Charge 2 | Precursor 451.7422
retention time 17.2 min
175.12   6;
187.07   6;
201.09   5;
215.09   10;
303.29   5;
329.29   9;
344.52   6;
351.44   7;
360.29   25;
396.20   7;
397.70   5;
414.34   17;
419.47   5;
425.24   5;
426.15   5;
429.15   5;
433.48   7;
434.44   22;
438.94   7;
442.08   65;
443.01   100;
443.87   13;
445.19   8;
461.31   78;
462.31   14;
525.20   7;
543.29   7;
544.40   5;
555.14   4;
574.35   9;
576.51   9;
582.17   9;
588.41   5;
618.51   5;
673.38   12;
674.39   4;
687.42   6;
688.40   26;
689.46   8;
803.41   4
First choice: VDNITGQR, secure
Modifications: none | Molecular formula: C36H63N13O14 | Monoisotopic mass: 901.4617 Da | Precursor mass error: +9.0 ppm | Matched intensity: 57% | Protein match: Plectin (PLEC, Q15149) | Position in protein: 4440-4447 | Specificity: one end was not made by the enzyme
Fragment matches:
mz,ion
443.01,prec-H2O²⁺
461.31,y4
688.40,y6
360.29,y3
462.31,y4+i
215.09,b2
574.35,y5
329.29,b3
689.46,y6+i
543.29,b5
525.20,b5-H2O
187.07,a2
175.12,y1
425.24,b4-NH3
303.29,y2
803.41,y7

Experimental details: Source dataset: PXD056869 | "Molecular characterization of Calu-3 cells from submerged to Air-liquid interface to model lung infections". Sample source (organism): Homo sapiens. Experimental condition: strain: Calu-3; material: lung epithelial cells. The sample was digested using trypsin. Acquisition: CID on LTQ Orbitrap Velos. Expect fragment mass errors of up to 0.5 m/z.